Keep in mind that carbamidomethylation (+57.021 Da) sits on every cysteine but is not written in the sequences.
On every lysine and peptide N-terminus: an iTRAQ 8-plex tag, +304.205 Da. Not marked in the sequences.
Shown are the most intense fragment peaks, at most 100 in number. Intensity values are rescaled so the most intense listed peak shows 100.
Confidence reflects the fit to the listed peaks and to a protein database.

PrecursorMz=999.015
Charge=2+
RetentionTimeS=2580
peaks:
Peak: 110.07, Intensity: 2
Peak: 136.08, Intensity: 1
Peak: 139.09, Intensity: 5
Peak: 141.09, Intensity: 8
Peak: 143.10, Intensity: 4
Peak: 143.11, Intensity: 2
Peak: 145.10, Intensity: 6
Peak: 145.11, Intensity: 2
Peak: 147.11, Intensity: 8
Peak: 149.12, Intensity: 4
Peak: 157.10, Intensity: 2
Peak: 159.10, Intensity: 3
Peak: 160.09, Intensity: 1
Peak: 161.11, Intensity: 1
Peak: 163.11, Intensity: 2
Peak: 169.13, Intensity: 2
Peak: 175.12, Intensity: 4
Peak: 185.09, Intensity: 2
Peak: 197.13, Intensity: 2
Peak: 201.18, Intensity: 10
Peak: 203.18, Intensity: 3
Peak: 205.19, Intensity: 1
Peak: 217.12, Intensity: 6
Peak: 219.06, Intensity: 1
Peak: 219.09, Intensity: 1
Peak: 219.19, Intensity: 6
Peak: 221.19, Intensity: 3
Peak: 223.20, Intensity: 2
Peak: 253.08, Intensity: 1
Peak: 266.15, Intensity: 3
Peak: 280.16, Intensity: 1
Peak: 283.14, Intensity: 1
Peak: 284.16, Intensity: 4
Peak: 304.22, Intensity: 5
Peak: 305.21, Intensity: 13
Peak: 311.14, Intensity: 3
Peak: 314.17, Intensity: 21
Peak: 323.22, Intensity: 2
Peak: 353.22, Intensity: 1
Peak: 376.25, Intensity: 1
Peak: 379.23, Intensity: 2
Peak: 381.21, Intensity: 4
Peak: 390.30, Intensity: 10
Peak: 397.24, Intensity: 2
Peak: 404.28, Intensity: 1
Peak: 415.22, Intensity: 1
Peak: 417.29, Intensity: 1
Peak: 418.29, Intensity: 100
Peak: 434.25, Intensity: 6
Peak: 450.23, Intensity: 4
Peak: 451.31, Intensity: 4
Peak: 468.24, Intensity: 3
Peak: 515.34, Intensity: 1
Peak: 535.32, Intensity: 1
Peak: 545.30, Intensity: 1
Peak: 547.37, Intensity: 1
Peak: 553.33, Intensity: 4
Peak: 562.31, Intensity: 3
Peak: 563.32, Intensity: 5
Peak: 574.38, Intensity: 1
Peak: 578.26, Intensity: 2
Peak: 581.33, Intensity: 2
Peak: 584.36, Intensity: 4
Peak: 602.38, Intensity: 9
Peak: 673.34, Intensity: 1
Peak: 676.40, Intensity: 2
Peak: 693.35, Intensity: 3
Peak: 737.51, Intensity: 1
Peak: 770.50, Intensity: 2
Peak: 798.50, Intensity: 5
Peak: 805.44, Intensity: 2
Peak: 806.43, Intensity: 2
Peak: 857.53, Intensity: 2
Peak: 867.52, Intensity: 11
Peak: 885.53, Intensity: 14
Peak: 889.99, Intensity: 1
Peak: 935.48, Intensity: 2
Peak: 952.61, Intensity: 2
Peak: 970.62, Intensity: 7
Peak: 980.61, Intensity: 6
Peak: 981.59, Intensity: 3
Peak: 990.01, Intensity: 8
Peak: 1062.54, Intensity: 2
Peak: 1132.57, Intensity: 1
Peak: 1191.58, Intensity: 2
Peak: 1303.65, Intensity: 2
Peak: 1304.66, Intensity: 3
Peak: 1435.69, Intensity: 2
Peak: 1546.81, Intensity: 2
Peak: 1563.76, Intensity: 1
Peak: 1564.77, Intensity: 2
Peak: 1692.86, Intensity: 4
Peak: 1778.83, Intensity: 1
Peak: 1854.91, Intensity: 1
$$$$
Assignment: EQMLEQEELISSTR
ID confidence: probable
PTMs: only the fixed ones
Monoisotopic mass: 1996.0090 Da
Cleavages seen: 10 of 13
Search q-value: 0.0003
From protein: Kinesin-like protein (C7M84_001927, A0A423TSE4)
Protein positions: 450-463
Species: Penaeus vannamei
Measured neutral mass: 1996.015 Da
Assigned peaks: 175.12 -> y(1)+, 450.23 -> y(4)+, 563.32 -> y(5)+, 676.40 -> y(6)+, 805.44 -> y(7)+, 1062.54 -> y(9)+, 1191.58 -> y(10)+, 1304.66 -> y(11)+, 1435.69 -> y(12)+, 1563.76 -> y(13)+, 434.25 -> b(1)+, 562.31 -> b(2)+, 693.35 -> b(3)+, 806.43 -> b(4)+, 935.48 -> b(5)+, 545.30 -> y(5)-H2O+, 990.01 -> precursor-H2O++, 1564.77 -> y(13)+ 13C

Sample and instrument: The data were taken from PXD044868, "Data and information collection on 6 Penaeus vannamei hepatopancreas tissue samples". Sample origin: Penaeus vannamei. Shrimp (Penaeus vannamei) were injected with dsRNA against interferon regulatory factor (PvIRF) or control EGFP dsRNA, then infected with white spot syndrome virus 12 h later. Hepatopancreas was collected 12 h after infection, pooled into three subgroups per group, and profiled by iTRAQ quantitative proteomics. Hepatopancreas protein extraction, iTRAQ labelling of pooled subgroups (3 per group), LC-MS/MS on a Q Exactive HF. Protease for the digest: trypsin. Instrument used: Q Exactive HF.